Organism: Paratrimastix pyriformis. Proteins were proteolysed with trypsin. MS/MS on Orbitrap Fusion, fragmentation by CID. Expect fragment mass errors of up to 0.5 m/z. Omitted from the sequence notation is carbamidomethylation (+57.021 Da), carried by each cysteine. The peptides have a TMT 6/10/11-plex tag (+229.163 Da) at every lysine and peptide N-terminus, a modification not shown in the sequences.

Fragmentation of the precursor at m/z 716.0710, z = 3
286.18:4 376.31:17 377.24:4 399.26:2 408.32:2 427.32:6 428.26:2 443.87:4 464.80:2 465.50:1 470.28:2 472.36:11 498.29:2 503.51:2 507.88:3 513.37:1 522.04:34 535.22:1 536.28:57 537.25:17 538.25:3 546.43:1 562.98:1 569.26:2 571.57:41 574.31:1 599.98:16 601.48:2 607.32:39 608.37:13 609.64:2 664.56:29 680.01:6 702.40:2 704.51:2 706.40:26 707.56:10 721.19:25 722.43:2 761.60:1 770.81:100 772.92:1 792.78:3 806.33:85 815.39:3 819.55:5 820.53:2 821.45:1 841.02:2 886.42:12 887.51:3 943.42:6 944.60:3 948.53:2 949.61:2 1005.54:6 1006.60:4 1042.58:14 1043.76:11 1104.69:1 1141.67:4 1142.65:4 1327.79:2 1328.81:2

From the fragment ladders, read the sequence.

With m/z 716.0710 and charge 3+, the precursor has a neutral mass of 2145.191 Da.

y ladder as read from the C-terminus, with water plus a proton (19.018) as the base:
y1 376.31: +357.29 = K(+229.16)
y2 536.28: +159.97 = C(+57.02)
y3 607.32: +71.04 = A
y4 706.40: +99.08 = V
y5 819.55: +113.15 = L/I
y6 948.53: +128.98 = E
y7 1005.54: +57.01 = G
y8 1104.69: +99.15 = V
From the last y ion to the intact peptide (MH+): 1041.51 = unidentified residues

b series read N-terminus first; origin at a proton (1.007):
b? 574.31: +573.30 = unidentified residues
b? 702.40: +128.09 = Q
b? 815.39: +112.99 = L/I
b? 886.42: +71.03 = A
b? 943.42: +57.00 = G
b? 1042.58: +99.16 = V
b? 1141.67: +99.09 = V
b? 1327.79: +186.12 = perhaps W, or A + D, or E + G, or S + V (order unknown)

Sequence with mass gaps: {573.30}QLAGVVGELVACK. Mass does not tell L from I, so L stands for either.

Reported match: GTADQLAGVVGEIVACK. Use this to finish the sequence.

Gap 573.30 -> (+229.16)-GTAD (573.296)
The peptide's calculated mass is 2145.187 Da.

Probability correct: 0.99
Fragment ions: 770.81 b14++, 806.33 b15++, 536.28 y2+, 571.57 b10++, 607.32 y3+, 522.04 b9++, 664.56 b12++, 706.40 y4+, 721.19 b13++, 537.25 y2+ isotope, 376.31 y1+, 599.98 b11++, 1042.58 b9+, 608.37 y3+ isotope, 886.42 b7+, 472.36 b8++, 1043.76 b9+ isotope, 707.56 y4+ isotope, 943.42 b8+, 1005.54 y7+, 819.55 y5+, 1006.60 y7+ isotope, 1141.67 b10+, 1142.65 b10+ isotope, 377.24 y1+ isotope, 944.60 b8+ isotope, 815.39 b6+, 887.51 b7+ isotope, 702.40 b5+, 820.53 y5+ isotope, 948.53 y6+, 503.51 y7++, 1327.79 b12+, 1328.81 b12+ isotope, 1104.69 y8+, 574.31 b4+